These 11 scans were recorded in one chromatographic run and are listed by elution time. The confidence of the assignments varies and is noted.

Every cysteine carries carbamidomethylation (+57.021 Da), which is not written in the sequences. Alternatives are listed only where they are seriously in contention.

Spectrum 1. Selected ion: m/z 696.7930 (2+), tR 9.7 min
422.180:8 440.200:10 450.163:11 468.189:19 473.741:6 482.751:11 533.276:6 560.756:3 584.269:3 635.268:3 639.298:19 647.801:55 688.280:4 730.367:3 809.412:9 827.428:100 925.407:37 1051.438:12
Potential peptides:
- NDTHPTTGSAS[Phospho]PK (weak, 55%)
- NDTHPTTGS[Phospho]ASPK (very weak, 15%)
- NDTHPT[Phospho]TGSASPK (very weak, 10%)
- NDTHPTT[Phospho]GSASPK (very weak, 10%)
Same sequence; the site is what is uncertain.
Precursor neutral mass: 1391.571 Da
Explained peaks (best match): 925.41: y9, 468.19: b4, 730.37: y8-H3PO4, 827.43: y9-H3PO4, 482.75: y10-H3PO4++, 533.28: y11-H3PO4++, 1051.44: b11-H3PO4, 647.80: precursor-H3PO4++, 688.28: precursor-NH3++

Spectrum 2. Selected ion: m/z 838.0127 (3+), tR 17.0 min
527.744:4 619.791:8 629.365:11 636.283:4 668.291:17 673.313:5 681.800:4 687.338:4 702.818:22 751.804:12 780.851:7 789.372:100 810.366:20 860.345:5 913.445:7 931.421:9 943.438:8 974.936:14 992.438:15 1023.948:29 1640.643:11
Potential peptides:
- AQS[Phospho]VSLEGSAPS[Phospho]PSPM[Oxidation]HSHHHR (weak, 55%)
- AQS[Phospho]VSLEGSAPSPS[Phospho]PM[Oxidation]HSHHHR (very weak, 15%)
- AQSVS[Phospho]LEGSAPS[Phospho]PSPM[Oxidation]HSHHHR (very weak, 10%)
Same sequence; the site is what is uncertain.
Precursor neutral mass: 2511.016 Da
Explained peaks (best match): 527.74: y8++, 619.79: y10++, 751.80: y12++, 1023.95: y18++, 702.82: y12-H3PO4++, 810.37: y15-H3PO4++, 931.42: y17-H3PO4++, 974.94: y18-H3PO4++

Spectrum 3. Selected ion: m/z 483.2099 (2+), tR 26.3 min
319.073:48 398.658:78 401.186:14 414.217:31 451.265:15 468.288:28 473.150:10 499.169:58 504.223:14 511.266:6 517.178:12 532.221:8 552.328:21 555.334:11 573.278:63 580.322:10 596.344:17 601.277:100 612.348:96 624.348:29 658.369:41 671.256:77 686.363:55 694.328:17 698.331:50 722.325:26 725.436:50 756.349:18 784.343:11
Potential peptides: no confident match
Precursor neutral mass: 964.405 Da

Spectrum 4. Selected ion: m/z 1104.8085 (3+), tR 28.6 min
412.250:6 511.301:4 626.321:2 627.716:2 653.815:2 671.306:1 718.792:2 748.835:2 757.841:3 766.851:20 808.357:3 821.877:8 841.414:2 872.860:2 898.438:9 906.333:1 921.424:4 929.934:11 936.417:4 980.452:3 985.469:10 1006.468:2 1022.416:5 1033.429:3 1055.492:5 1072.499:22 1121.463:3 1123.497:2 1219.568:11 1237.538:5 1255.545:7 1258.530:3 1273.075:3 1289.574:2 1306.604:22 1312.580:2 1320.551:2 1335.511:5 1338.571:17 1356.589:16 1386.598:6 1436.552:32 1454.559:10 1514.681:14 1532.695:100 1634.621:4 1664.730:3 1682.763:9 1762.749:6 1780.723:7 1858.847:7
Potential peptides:
- TNSDS[Phospho]ALHQSTMTPTQPESFSSGSQDVHQK (very weak, 35%)
- TNS[Phospho]DSALHQSTMTPTQPESFSSGSQDVHQK (very weak, 25%)
- T[Phospho]NSDSALHQSTMTPTQPESFSSGSQDVHQK (very weak, 25%)
Same sequence; the site is what is uncertain.
Precursor neutral mass: 3311.404 Da
Explained peaks (best match): 511.30: y4, 626.32: y5, 841.41: y7, 898.44: y8, 985.47: y9, 1072.50: y10, 1219.57: y11, 1306.60: y12, 1532.70: y14, 766.85: y14++, 1858.85: y17, 929.93: y17++, 980.45: y18++, 906.33: b8, 1454.56: b13, 1780.72: b16, 1289.57: y12-NH3, 1514.68: y14-H2O, 757.84: y14-H2O++, 821.88: y15-H2O++, 921.42: y17-NH3++, 671.31: b7-H3PO4, 808.36: b8-H3PO4, 936.42: b9-H3PO4, 1255.55: b12-H3PO4, 1335.51: b12-H2O, 1356.59: b13-H3PO4, 1436.55: b13-H2O, 1682.76: b16-H3PO4

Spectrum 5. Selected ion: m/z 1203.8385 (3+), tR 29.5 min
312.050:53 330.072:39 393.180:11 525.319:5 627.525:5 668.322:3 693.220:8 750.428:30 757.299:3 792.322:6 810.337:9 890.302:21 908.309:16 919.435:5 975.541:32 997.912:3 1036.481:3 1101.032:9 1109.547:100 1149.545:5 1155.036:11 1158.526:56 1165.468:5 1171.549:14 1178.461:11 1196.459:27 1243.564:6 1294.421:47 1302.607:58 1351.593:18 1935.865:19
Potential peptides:
- HS[Phospho]SVSDSQPCEPPSVGTEYSQGAS[Phospho]PQPQHQLK (very weak, 20%)
- HSS[Phospho]VSDSQPCEPPSVGTEYSQGAS[Phospho]PQPQHQLK (very weak, 15%)
- HSSVS[Phospho]DSQPCEPPSVGTEYSQGAS[Phospho]PQPQHQLK (very weak, 10%)
Same sequence; the site is what is uncertain.
Precursor neutral mass: 3608.494 Da
Explained peaks (best match): 525.32: y4, 750.43: y6, 975.54: y8, 1935.87: y17, 1158.53: y21++, 1351.59: y24++, 693.22: b6, 908.31: b8, 1294.42: b11, 919.44: y17-H3PO4++, 1109.55: y21-H3PO4++, 1149.55: y21-H2O++, 1302.61: y24-H3PO4++, 810.34: b8-H3PO4, 890.30: b8-H2O, 1196.46: b11-H3PO4

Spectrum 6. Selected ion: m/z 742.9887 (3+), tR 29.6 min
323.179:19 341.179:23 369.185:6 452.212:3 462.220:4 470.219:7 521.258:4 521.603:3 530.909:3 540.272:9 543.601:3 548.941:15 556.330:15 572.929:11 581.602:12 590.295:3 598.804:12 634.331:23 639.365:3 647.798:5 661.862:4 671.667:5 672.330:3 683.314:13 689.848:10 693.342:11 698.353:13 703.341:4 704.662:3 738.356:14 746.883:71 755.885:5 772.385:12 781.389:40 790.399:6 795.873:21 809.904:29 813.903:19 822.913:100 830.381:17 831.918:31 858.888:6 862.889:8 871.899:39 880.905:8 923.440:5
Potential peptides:
- [Gln->pyro-Glu]-QGSITS[Phospho]PQANEQSVT[Phospho]PQRR (strong, 85%)
- [Gln->pyro-Glu]-QGSITS[Phospho]PQANEQS[Phospho]VTPQRR (very weak, 10%)
Same sequence; the site is what is uncertain.
Modified residues: cyclisation to pyroglutamate on the N-terminus, phosphorylation on S6 and phosphorylation on T15; Chemical formula: C84H141N29O38P2; Precursor neutral mass: 2225.944 Da
Explained peaks (best match): 556.33: y4, 923.44: y7, 462.22: y7++, 647.80: y10++, 683.31: y11++, 795.87: y13++, 470.22: b5, 639.37: y5-H3PO4, 598.80: y10-H3PO4++, 634.33: y11-H3PO4++, 698.35: y12-H3PO4++, 746.88: y13-H3PO4++, 830.38: y14-H3PO4++, 880.91: y15-H3PO4++, 452.21: b5-H2O

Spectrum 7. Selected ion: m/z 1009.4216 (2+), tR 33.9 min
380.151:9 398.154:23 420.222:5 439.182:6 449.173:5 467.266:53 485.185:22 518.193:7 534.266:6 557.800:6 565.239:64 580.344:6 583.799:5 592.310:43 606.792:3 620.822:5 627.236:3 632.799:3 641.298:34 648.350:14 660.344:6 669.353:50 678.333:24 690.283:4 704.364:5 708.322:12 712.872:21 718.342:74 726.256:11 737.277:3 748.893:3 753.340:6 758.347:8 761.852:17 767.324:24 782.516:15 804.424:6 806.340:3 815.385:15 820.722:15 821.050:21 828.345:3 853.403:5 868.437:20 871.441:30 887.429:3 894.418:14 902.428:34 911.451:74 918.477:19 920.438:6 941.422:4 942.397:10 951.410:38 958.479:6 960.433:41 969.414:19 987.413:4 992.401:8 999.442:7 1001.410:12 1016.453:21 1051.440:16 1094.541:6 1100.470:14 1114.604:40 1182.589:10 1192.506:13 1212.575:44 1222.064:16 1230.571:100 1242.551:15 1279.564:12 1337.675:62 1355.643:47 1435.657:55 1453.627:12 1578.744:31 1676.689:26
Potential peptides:
- [Gln->pyro-Glu]-QNTASPGS[Phospho]PVNSHLPGS[Phospho]PK (very strong, 99%)
Modified residues: cyclisation to pyroglutamate on the N-terminus, phosphorylation on S8 and phosphorylation on S17; Chemical formula: C79H126N24O34P2; Precursor neutral mass: 2016.829 Da
Explained peaks: 565.24: y5, 678.33: y6, 815.39: y7, 902.43: y8, 1016.45: y9, 1212.58: y11, 606.79: y11++, 690.28: y12++, 767.32: y14++, 1453.63: b14, 467.27: y5-H3PO4, 580.34: y6-H3PO4, 804.42: y8-H3PO4, 918.48: y9-H3PO4, 999.44: y9-NH3, 1114.60: y11-H3PO4, 557.80: y11-H3PO4++, 641.30: y12-H3PO4++, 1435.66: y14-H3PO4, 718.34: y14-H3PO4++, 761.85: y15-H3PO4++, 380.15: b4-H2O, 1242.55: b13-H3PO4, 1355.64: b14-H3PO4, 1676.69: b17-H3PO4, 960.43: precursor-H3PO4++, 648.35: int PVNSHL

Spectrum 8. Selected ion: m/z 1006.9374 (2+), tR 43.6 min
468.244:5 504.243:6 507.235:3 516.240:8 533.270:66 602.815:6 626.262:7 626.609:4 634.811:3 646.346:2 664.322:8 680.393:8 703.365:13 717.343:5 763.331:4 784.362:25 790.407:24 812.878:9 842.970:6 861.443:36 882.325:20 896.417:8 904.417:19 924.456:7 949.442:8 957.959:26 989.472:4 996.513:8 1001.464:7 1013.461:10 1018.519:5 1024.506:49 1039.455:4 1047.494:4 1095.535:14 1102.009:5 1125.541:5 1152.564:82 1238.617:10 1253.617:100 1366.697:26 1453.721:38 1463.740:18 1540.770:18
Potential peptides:
- S[Phospho]SSMSSLTGAYASGIPSSSR (very weak, 35%)
- SSS[Phospho]MSSLTGAYASGIPSSSR (very weak, 30%)
- SS[Phospho]SMSSLTGAYASGIPSSSR (very weak, 30%)
Same sequence; the site is what is uncertain.
Precursor neutral mass: 2011.860 Da
Explained peaks (best match): 533.27: y5, 646.35: y6, 703.37: y7, 790.41: y8, 861.44: y9, 1024.51: y10, 1095.54: y11, 1152.56: y12, 1253.62: y13, 1366.70: y14, 1453.72: y15, 1540.77: y16, 516.24: y5-NH3, 504.24: y10-NH3++, 763.33: b8-H3PO4, 957.96: precursor-H3PO4++

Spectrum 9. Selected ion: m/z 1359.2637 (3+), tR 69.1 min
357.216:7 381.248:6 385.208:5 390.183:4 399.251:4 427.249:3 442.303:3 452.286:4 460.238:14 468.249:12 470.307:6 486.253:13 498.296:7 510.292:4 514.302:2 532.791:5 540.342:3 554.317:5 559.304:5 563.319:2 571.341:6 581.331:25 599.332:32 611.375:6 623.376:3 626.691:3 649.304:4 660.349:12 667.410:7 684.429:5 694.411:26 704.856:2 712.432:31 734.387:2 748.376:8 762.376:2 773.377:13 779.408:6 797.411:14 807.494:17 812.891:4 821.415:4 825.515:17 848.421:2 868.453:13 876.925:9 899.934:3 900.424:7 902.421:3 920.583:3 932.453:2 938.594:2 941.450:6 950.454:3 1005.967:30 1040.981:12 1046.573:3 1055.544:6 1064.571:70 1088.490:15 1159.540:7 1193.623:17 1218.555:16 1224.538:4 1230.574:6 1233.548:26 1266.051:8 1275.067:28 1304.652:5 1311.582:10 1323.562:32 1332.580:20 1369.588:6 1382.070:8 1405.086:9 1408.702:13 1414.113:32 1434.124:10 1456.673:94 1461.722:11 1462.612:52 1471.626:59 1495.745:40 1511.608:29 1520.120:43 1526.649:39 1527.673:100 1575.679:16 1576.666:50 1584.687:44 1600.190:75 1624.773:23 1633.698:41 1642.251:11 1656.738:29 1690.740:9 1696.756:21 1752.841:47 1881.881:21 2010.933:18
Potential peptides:
- LLTAAELLLDY[Phospho]DTGS[Phospho]EEAEEGAESSQEPVAHTVSEPK (moderate, 75%)
- LLTAAELLLDYDT[Phospho]GS[Phospho]EEAEEGAESSQEPVAHTVSEPK (very weak, 20%)
Same sequence; the site is what is uncertain.
Precursor neutral mass: 4074.769 Da
Explained peaks (best match): 460.24: y4, 559.30: y5, 660.35: y6, 797.41: y7, 868.45: y8, 1064.57: y10, 532.79: y10++, 1193.62: y11, 1408.70: y13, 704.86: y13++, 1495.75: y14, 748.38: y14++, 1624.77: y15, 812.89: y15++, 848.42: y16++, 1752.84: y17, 876.93: y17++, 1881.88: y18, 941.45: y18++, 2010.93: y19, 1005.97: y19++, 599.33: b6, 712.43: b7, 825.52: b8, 938.59: b9, 779.41: y7-H2O, 1046.57: y10-H2O, 1304.65: y12-NH3, 932.45: y18-H2O++, 1233.55: y24-H3PO4++, 1382.07: y26-NH3++, 1633.70: y30-H3PO4++, 381.25: b4-H2O, 452.29: b5-H2O, 581.33: b6-H2O, 694.41: b7-H2O, 807.49: b8-H2O, 920.58: b9-H2O, 571.34: a6, 684.43: a7, 357.22: int LTAA, 385.21: int AAEL

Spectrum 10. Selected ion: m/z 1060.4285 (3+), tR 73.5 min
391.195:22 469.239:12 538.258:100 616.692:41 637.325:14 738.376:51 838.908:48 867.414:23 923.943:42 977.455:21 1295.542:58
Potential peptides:
- YGLLANTEDPTEMAS[Phospho]LDS[Phospho]DEETVFESR (moderate, 65%)
- YGLLANTEDPT[Phospho]EMASLDS[Phospho]DEETVFESR (very weak, 20%)
Same sequence; the site is what is uncertain.
Precursor neutral mass: 3178.264 Da
Explained peaks (best match): 391.20: y3, 538.26: y4, 637.33: y5, 738.38: y6, 867.41: y7, 977.46: b9, 1295.54: y11-H3PO4

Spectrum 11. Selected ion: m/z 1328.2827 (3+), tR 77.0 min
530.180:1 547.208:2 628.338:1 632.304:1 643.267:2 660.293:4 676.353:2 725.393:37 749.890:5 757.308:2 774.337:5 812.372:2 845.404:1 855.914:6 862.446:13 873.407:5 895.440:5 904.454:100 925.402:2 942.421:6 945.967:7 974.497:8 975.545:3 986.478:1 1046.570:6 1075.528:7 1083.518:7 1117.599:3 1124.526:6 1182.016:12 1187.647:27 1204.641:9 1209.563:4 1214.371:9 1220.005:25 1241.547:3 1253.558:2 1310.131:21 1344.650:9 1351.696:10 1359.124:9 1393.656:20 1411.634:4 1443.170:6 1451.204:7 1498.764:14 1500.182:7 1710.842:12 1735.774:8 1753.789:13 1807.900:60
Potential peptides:
- LLPNGDYLNVS[Phospho]PSDAVTTGT[Phospho]PPDFFSAALHPGGEPLR (moderate, 75%)
- LLPNGDYLNVS[Phospho]PSDAVTT[Phospho]GTPPDFFSAALHPGGEPLR (very weak, 10%)
- LLPNGDYLNVS[Phospho]PSDAVT[Phospho]TGTPPDFFSAALHPGGEPLR (very weak, 10%)
Same sequence; the site is what is uncertain.
Precursor neutral mass: 3981.826 Da
Explained peaks (best match): 628.34: y6, 725.39: y7, 862.45: y8, 975.55: y9, 1046.57: y10, 1117.60: y11, 1204.64: y12, 1351.70: y13, 676.35: y13++, 1498.76: y14, 749.89: y14++, 1710.84: y16, 855.91: y16++, 1807.90: y17, 904.45: y17++, 1124.53: y21++, 1209.56: y23++, 1359.12: y26++, 1735.77: b16, 845.40: y8-NH3, 895.44: y17-H2O++, 945.97: y18-H3PO4++, 974.50: y19-H3PO4++, 1075.53: y21-H3PO4++, 1310.13: y26-H3PO4++, 1393.66: y27-H3PO4++, 1443.17: y28-H3PO4++, 1500.18: y29-H3PO4++, 547.21: int PNGDY, 660.29: int PNGDYL

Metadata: Organism: Homo sapiens. This study builds and validates an enrichment method, Response Marker Enrichment Analysis, for inferring the effects of drugs on cancer cells from proteomics data. In this phosphoproteomics set, three acute myeloid leukaemia cell lines (P31/FUJ, MV4-11, HL-60) were treated with cytarabine for 2, 6 or 24 hours or left as controls, in triplicate, to build compound activity marker signatures. The sample: strain: P31/FUJ; material: acute myeloid leukaemia cell line cells; health: acute myeloid leukaemia; treatment: cytarabine; dose: 2 µM; time: 24 h; extract: phosphopeptide enrichment (TiO2). Digested with trypsin. MS/MS acquired on Q Exactive.